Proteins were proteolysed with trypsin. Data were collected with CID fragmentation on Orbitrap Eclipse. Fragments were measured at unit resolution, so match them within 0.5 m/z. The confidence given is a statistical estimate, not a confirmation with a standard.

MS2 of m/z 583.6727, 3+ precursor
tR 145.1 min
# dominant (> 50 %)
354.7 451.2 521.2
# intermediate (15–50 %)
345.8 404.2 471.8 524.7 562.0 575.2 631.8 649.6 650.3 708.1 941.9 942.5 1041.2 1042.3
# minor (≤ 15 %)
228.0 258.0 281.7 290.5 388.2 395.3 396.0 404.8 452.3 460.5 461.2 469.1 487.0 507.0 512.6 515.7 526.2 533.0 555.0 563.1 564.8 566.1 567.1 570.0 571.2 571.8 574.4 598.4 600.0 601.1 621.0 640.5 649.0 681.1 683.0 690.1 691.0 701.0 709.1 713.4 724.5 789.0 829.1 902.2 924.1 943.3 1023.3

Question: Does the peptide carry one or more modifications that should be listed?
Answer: Yes, record a TMTpro tag on K14.

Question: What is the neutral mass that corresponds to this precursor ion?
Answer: 1747.996 Da, found by subtracting 1.00728 from the m/z and multiplying the difference by 3.

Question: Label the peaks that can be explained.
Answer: {"451.2": "y1", "708.1": "y3", "354.7": "y3²⁺", "404.2": "y4²⁺", "460.5": "y5²⁺", "524.7": "y6²⁺", "575.2": "y7²⁺", "631.8": "y8²⁺", "789.0": "y12²⁺", "388.2": "b5", "487.0": "b6", "600.0": "b7", "701.0": "b8", "829.1": "b9", "942.5": "b10", "471.8": "b10²⁺", "1041.2": "b11", "521.2": "b11²⁺", "649.6": "b13²⁺", "562.0": "y2-H2O", "690.1": "y3-H2O", "469.1": "b6-H2O", "452.3": "y1 iso1", "601.1": "b7 iso1", "709.1": "y3 iso1", "1042.3": "b11 iso1"}

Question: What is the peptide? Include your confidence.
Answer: TAGASVLTQLVQEK(tmtpro)
Match probability: 99%
Other possibilities: nothing close